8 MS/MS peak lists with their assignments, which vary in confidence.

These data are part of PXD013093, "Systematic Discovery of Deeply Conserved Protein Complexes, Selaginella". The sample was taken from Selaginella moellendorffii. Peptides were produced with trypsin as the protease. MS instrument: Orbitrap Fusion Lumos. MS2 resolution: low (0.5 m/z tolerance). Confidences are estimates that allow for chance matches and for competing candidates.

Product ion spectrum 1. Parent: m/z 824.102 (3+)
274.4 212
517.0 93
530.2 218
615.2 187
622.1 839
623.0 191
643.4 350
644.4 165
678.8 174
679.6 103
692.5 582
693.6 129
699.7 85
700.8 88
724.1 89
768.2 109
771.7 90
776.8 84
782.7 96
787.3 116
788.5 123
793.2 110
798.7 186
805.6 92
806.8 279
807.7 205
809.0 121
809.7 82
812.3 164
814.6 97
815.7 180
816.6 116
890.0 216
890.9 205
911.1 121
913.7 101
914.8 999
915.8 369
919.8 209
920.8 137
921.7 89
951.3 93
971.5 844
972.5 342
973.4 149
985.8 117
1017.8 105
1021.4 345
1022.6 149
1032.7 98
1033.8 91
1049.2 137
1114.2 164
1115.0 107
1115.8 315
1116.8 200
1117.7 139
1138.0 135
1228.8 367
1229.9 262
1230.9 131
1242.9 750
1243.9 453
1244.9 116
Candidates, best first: {"DEWVLPFEVIPIINIPEFGDK": "90%"}
Elemental formula: C119H176N24O33; Cleavages seen: 8 of 20; Residues the ladder does not order: D1-V4, P6-V9, P11-I12, P16-K21
Peak labels: y9²⁺ = 517.0; b4 = 530.2; b10²⁺ = 615.2; y11²⁺ = 622.1; b5 = 643.4; b5+i = 644.4; y12²⁺ = 678.8; y6 = 692.5; y6+i = 693.6; b13²⁺ = 776.8; y7-NH3 = 788.5; y7 = 805.6; b15²⁺ = 890.0; y16²⁺ = 914.8; y8 = 919.8; y8+i = 920.8; y17²⁺ = 971.5; y9 = 1032.7; b9 = 1115.8; b9+i = 1116.8; b10 = 1228.8; b10+i = 1229.9; y11 = 1242.9; y11+i = 1243.9

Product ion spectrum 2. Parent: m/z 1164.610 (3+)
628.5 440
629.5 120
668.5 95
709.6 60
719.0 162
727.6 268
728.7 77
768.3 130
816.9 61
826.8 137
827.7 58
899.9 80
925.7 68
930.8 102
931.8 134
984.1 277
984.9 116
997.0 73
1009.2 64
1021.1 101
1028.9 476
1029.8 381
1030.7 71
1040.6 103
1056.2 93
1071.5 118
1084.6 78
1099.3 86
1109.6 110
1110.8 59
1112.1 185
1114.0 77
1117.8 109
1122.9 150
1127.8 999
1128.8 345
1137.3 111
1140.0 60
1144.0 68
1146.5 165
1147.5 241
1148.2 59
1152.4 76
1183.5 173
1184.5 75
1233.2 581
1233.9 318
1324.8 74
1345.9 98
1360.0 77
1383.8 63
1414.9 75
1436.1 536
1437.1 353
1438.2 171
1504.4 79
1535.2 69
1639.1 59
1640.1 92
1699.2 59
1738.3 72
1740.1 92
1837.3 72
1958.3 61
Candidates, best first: {"DLQQPSM[+15.9949]LVVPDIQDVYVPVENGLVVPVAEGR": "90%"}
Elemental formula: C155H251N39O50S; Cleavages seen: 7 of 31; Residues the ladder does not order: D1-Q4, P5-V10, P11-Y17, P19-L24, P27-R32
Peak labels: y6 = 628.5; y6+i = 629.5; y7-H2O = 709.6; y7 = 727.6; y7+i = 728.7; y15²⁺ = 768.3; y8 = 826.8; y8+i = 827.7; b9 or b18²⁺ = 1028.9; b10 = 1127.8; b10+i = 1128.8; y22²⁺ = 1183.5; y14 = 1436.1; y14+i = 1437.1; y28²⁺ = 1504.4; y15 = 1535.2; b17 = 1958.3

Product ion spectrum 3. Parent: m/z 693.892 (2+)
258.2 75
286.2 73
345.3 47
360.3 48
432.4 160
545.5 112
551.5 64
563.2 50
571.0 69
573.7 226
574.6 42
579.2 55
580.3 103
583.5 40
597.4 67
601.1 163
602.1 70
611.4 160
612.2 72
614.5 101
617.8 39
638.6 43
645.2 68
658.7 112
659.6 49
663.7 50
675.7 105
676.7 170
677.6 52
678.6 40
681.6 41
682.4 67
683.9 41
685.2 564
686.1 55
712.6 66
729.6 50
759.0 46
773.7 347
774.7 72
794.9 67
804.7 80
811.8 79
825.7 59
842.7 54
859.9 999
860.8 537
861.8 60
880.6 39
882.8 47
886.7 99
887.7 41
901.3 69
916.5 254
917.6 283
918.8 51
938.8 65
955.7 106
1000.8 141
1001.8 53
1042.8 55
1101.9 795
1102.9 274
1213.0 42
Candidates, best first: {"WVTNLDLLSGLR": "99%"}
Elemental formula: C63H103N17O18; Cleavages seen: 10 of 11; Residues the ladder does not order: G10-L11
Peak labels: b2 = 286.2; y3 = 345.3; y4 = 432.4; y5 = 545.5; y10²⁺ = 551.5; b5-NH3 = 597.4; y11²⁺ = 601.1; b5 = 614.5; y6 = 658.7; y6+i = 659.6; p-H2O²⁺ = 685.2; b6-NH3 = 712.6; b6 = 729.6; y7 = 773.7; y7+i = 774.7; b7-NH3 = 825.7; b7 = 842.7; y8 = 886.7; y8+i = 887.7; b8 = 955.7; y9 = 1000.8; y9+i = 1001.8; b9 = 1042.8; y10 = 1101.9; y10+i = 1102.9; b11 = 1213.0

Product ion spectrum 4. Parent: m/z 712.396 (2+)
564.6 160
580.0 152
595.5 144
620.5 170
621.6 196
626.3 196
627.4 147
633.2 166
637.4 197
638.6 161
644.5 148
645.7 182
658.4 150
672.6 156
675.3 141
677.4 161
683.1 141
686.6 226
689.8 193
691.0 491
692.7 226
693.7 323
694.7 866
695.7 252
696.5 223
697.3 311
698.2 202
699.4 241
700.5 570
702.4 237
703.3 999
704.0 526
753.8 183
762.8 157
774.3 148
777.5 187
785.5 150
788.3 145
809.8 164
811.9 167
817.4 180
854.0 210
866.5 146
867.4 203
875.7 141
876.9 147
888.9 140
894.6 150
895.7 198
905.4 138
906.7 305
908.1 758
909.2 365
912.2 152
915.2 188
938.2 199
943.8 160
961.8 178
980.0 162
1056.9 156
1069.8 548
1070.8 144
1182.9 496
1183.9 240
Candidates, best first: {"LQIYEFLDALAK": "90%"}
Elemental formula: C68H106N14O19; Cleavages seen: 3 of 11; Residues the ladder does not order: L1-Q2, E5-K12
Peak labels: p-H2O²⁺ = 703.3; y7 or b6-NH3 = 777.5; y8 = 906.7; y9 = 1069.8; y9+i = 1070.8; y10 = 1182.9; y10+i = 1183.9

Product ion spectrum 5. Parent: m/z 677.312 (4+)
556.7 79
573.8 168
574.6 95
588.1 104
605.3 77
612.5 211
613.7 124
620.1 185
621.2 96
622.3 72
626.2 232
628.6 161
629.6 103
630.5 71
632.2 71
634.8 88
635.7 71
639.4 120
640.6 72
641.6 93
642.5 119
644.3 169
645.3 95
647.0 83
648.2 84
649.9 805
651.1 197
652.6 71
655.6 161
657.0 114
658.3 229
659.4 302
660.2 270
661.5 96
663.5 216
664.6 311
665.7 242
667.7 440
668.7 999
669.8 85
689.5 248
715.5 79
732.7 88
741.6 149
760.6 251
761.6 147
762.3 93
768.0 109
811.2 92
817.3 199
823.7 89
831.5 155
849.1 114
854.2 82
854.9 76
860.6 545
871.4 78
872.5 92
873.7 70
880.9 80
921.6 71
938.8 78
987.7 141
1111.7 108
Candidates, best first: unidentified

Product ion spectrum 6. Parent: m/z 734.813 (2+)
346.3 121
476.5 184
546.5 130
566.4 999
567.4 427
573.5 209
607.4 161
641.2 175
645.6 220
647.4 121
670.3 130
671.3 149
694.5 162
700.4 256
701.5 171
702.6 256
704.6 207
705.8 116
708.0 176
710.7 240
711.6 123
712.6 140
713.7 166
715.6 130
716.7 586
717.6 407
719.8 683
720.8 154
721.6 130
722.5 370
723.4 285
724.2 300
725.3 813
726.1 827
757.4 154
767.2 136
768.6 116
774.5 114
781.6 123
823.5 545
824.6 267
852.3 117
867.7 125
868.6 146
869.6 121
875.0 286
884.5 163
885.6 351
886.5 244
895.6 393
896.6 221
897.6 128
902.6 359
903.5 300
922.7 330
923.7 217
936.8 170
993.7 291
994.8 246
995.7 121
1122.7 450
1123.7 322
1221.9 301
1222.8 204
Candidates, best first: unassigned

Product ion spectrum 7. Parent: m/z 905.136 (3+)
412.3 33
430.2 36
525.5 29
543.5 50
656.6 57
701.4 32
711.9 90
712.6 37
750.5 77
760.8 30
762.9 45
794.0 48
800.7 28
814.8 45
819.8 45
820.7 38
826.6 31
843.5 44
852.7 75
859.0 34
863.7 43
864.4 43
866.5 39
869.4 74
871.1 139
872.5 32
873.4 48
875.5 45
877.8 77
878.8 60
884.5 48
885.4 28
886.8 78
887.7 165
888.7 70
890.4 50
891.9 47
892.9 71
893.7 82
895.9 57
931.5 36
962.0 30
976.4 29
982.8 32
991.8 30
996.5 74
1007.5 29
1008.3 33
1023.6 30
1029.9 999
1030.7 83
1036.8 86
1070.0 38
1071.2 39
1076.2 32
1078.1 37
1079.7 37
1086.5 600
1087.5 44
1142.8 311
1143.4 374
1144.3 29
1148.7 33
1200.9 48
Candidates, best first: unknown

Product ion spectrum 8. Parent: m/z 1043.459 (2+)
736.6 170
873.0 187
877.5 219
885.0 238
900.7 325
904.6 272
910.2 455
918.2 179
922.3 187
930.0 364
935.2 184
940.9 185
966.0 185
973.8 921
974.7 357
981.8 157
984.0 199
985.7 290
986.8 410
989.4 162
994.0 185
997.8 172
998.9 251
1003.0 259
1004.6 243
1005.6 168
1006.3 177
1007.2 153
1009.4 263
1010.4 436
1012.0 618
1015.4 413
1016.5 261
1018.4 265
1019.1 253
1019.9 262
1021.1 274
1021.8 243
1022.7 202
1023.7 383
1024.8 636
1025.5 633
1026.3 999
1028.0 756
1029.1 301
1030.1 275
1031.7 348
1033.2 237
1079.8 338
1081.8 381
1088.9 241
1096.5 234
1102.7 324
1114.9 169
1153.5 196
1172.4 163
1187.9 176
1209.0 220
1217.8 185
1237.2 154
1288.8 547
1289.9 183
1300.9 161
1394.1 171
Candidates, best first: no reliable match